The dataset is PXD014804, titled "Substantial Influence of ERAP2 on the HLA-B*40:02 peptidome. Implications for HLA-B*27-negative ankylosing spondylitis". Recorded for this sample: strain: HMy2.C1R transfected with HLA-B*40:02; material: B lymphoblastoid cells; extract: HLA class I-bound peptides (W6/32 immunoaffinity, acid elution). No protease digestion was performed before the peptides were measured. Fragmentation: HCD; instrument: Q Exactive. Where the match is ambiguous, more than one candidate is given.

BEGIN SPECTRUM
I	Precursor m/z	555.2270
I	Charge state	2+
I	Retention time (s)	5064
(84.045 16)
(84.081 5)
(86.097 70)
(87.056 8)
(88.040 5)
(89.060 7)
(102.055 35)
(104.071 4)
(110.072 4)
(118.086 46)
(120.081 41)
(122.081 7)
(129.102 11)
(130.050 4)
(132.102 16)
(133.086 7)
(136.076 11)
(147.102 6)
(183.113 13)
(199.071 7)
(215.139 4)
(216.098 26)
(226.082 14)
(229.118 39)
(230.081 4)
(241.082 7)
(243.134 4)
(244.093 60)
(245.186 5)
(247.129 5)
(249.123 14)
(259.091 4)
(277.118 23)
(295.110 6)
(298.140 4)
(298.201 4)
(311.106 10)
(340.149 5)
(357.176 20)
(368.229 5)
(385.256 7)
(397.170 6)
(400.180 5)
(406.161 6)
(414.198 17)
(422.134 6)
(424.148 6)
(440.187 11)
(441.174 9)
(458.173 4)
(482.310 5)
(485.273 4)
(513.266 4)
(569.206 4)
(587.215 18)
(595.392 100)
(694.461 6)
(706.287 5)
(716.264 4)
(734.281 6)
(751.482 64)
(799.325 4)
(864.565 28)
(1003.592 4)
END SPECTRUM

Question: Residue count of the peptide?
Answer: Peptide length = 8 residues.

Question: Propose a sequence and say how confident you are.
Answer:
  FEYM(+15.99)FEEV, confident, 99%

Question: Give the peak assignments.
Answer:
imm. E-H2O	84.045
imm. E	102.055
y_1	118.086
imm. F	120.081
imm. Y	136.076
y_2-H2O	229.118
y_2	247.129
a_2	249.123
b_2	277.118
internal FEE	406.161
b_3	440.187
internal YM(+15.99)F	458.173
b_4-H2O	569.206
b_4	587.215
a_5	706.287
b_5	734.281
b_6-CH4SO	799.325

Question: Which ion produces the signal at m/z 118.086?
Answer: Peak at m/z 118.086, assigned y_1: the last residue (V), charge 1+.

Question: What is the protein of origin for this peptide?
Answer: Eukaryotic translation initiation factor 3 subunit H (EIF3H, O15372), residues 194 to 201.